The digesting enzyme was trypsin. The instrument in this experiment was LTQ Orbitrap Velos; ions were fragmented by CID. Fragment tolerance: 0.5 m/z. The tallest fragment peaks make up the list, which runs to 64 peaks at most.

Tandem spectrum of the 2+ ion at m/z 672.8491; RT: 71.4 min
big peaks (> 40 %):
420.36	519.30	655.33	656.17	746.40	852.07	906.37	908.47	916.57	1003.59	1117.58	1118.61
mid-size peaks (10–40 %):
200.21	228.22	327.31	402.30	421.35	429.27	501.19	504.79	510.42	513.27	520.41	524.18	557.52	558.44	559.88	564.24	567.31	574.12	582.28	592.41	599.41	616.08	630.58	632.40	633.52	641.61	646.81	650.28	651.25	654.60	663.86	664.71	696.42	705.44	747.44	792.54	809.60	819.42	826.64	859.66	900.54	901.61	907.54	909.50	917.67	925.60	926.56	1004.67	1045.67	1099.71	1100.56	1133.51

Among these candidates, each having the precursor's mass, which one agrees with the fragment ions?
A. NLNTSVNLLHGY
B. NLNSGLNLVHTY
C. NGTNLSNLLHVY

Best fit: B
Matched b and y fragment ions: 5 for A, 15 for B and 2 for C.

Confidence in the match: 99%
Peak assignments: 200.21 is a2; 228.22 is b2; 420.36 is y3; 421.35 is y3 13C; 429.27 is b4; 519.30 is y4; 520.41 is y4 13C; 599.41 is b6; 616.08 is y11^2+; 632.40 is y5; 633.52 is y5 13C; 663.86 is parent-H2O^2+; 696.42 is b7-NH3; 746.40 is y6; 747.44 is y6 13C; 826.64 is b8; 859.66 is y7; 916.57 is y8; 917.67 is y8 13C; 925.60 is b9; 926.56 is b9 13C; 1003.59 is y9; 1004.67 is y9 13C; 1045.67 is b10-NH3; 1100.56 is y10-NH3; 1117.58 is y10; 1118.61 is y10 13C